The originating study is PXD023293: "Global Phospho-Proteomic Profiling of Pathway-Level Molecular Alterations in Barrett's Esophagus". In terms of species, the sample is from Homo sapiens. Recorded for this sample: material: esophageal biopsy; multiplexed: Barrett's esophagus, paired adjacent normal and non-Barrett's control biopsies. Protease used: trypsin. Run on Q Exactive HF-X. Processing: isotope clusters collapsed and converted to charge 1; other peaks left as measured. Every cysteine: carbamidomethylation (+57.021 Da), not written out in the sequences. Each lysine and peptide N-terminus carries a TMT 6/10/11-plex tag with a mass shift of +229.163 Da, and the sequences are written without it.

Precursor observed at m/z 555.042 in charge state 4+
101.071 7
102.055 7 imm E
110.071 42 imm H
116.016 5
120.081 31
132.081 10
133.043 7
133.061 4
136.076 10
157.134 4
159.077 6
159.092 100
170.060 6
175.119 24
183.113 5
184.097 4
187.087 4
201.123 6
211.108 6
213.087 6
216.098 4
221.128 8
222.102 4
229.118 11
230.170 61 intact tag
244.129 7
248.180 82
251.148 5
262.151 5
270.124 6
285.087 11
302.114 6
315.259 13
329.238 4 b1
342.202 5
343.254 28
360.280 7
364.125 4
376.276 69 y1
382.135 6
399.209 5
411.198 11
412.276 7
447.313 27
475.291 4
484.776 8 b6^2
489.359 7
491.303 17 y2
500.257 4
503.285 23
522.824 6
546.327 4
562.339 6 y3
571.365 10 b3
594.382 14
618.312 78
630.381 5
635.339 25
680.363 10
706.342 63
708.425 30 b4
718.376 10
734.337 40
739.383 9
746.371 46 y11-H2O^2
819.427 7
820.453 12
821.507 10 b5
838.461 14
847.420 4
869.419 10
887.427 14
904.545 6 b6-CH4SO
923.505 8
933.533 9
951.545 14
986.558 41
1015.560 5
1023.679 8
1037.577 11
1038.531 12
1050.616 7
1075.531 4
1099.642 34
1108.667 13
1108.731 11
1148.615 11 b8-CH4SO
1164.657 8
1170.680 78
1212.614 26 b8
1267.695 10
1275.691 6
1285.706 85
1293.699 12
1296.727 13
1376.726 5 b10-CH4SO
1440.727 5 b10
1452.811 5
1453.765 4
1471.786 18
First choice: VIEHIM[Oxidation]EDLDTNADK (0.99)
Mods: oxidation on M6 | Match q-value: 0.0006 | Stretches of unproven order: I2-E3, E7-D8, L9-D10, T11-N12